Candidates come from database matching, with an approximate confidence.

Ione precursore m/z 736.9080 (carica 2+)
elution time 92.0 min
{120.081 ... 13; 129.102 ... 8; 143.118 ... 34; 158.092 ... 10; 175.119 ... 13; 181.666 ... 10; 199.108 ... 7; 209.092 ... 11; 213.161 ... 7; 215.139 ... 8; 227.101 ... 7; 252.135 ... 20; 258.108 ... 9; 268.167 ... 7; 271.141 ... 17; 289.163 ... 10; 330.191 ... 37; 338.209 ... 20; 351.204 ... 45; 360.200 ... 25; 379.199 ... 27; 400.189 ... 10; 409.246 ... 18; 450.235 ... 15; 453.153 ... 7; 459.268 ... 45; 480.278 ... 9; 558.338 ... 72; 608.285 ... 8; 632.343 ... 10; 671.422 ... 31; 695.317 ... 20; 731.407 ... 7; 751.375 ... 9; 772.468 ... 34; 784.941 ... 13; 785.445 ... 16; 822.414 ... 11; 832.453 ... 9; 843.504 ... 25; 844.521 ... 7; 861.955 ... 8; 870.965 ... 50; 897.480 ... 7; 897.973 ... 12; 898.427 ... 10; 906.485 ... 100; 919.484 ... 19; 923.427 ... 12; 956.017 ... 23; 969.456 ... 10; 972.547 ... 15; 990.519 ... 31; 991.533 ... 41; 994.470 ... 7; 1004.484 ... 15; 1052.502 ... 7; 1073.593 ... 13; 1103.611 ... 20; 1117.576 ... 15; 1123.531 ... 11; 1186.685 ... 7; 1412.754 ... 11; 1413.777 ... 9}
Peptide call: GVNVLASTVSGAIER, 0.90
Elemental formula: C62H109N19O22
Bond coverage: 8 of 14
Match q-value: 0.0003
Protein: Mycobacterial cidal antitoxin MbcA (mbcA, P9WLP7)
Protein's organism: Mycobacterium tuberculosis
Measured neutral mass: 1471.801 Da
Fragment annotation: y1 at 175.119; y6 at 632.343; y7 at 731.407; y8 at 832.453; y9 at 919.484; y10 at 990.519; y11 at 1103.611; b3 at 271.141; y1-NH3 at 158.092; a2 at 129.102
Probably mixed in: EPAVAGDRPELTEATIVVAGGR (3+), giving b2 at 227.101; y3 at 289.163; y4 at 360.200; y5 at 459.268; y6 at 558.338; y7 at 671.422; y8 at 772.468; y9 at 843.504; y10 at 972.547; y11 at 1073.593; y12 at 1186.685

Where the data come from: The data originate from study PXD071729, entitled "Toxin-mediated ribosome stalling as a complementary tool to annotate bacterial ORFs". Sample organism: Mycobacterium tuberculosis H37Rv. The proteins underwent trypsin digestion. Which instrument? Orbitrap Eclipse.